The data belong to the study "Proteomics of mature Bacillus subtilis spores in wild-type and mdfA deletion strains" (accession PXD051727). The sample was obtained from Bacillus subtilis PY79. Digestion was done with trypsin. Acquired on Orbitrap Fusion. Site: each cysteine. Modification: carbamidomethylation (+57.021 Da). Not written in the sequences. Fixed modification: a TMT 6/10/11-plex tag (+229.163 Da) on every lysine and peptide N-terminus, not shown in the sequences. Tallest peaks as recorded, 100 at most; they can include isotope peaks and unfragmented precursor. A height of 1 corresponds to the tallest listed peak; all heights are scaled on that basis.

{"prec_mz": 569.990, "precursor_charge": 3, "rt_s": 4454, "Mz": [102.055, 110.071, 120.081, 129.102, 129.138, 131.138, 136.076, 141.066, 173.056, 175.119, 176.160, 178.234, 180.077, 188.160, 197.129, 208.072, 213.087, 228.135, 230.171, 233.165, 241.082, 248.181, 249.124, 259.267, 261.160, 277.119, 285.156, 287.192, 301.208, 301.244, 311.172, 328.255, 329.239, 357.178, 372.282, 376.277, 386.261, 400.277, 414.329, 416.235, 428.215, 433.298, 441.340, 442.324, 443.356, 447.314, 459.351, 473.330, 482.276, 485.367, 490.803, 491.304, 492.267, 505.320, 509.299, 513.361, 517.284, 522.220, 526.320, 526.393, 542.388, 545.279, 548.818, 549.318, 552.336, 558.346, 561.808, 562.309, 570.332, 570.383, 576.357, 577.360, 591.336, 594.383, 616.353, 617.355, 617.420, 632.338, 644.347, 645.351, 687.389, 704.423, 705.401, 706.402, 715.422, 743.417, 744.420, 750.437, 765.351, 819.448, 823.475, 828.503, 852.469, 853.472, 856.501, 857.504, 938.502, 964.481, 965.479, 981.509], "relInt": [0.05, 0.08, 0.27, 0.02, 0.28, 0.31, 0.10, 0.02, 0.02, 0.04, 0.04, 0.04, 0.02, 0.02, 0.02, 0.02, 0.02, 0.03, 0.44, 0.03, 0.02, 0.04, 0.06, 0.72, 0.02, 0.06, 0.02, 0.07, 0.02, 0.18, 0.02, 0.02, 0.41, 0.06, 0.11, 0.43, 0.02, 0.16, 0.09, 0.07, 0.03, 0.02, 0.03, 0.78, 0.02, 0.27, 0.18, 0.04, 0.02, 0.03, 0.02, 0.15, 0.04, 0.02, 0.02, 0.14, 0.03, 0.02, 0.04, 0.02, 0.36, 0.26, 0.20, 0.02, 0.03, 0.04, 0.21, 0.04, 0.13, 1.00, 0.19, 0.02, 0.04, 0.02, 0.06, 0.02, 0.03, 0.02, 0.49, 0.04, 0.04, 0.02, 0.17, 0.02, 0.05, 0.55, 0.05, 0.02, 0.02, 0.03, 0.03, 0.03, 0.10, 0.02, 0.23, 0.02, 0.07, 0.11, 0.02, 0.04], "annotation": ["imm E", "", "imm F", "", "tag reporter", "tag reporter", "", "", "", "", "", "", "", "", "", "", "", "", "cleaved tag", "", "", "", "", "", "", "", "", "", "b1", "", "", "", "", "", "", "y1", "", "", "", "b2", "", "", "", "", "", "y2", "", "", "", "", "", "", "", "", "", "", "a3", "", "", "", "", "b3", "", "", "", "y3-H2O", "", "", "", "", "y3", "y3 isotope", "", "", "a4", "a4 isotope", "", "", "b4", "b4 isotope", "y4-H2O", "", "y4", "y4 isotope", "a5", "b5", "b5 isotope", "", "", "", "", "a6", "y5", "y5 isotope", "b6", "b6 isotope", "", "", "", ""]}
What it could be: {"ADEVVLFEEAK": 0.99}
Theoretical neutral mass: 1706.9496 Da
Explained intensity: 41%
Bonds covered: 10 of 10
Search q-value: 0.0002
Protein: Fatty-acid peroxygenase (cypC, O31440)
Location: 129-139
Organism: Bacillus subtilis
Neutral mass: 1706.948 Da
Residues whose order the peaks leave open: none